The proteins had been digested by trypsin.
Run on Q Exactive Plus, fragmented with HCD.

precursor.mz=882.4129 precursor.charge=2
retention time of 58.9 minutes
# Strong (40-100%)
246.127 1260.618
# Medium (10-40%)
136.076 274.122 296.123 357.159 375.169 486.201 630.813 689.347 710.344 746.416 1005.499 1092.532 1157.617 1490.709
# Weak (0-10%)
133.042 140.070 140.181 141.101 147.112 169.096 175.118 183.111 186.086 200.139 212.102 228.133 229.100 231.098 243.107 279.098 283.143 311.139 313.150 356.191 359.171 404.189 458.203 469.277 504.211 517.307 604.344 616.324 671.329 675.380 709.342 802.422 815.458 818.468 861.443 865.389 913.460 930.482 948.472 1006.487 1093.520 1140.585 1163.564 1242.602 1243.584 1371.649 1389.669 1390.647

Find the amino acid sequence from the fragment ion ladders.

A neutral mass of 1762.811 Da follows from the precursor at m/z 882.4129 with charge 2+.

y series, reading in from the C-terminus, initial value water plus a proton (19.018):
y1 175.118: +156.100 = R
y(n) 517.307: +342.189 = a gap that may be R + W (this step gives no order)
y(n) 604.344: +87.037 = S
y(n) 675.380: +71.036 = A
y(n) 746.416: +71.036 = A
y(n) 861.443: +115.027 = D
y(n) 948.472: +87.029 = S
y(n) 1005.499: +57.027 = G
y(n) 1092.532: +87.033 = S
y(n) 1163.564: +71.032 = A
y(n) 1260.618: +97.054 = P
y(n) 1389.669: +129.051 = E
y(n) 1490.709: +101.040 = T
MH+ exceeds the last y ion by 273.11, corresponding to a gap that may be C(+57.02) + L/I, or S + W (this step gives no order)

b ions in order from the N-terminus, measured from a proton (1.007):
b2 274.122: +273.115 = a gap that may be C(+57.02) + L/I, or S + W (this step gives no order)
b3 375.169: +101.047 = T
b4 504.211: +129.042 = E

The steps fix <gap 273.115>TEPASGSDAAS<gap 342.189>R, where a mass stands for residues that they leave open.

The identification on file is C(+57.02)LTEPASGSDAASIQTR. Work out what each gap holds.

273.115: C(+57.02)L, 273.115 by calculation
342.189: IQT, 342.190 by calculation
Total: 1762.816 Da calculated, 1762.811 Da from the precursor.

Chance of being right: 99%
Interpreted peaks: a_1 = 133.042; int(PA-CO) = 141.101; int(PA) = 169.096; y_1 = 175.118; int(TE) = 231.098; a_2 = 246.127; b_2 = 274.122; int(PASG) = 313.150; b_3-H2O = 357.159; b_3 = 375.169; b_4-H2O = 486.201; b_4 = 504.211; y_4 = 517.307; y_5 = 604.344; y_13++ = 630.813; y_6 = 675.380; y_7 = 746.416; y_8 = 861.443; y_9 = 948.472; y_10 = 1005.499; y_11 = 1092.532; y_12 = 1163.564; y_13-H2O = 1242.602; y_13-NH3 = 1243.584; y_13 = 1260.618; y_14-H2O = 1371.649; y_14 = 1389.669; y_15 = 1490.709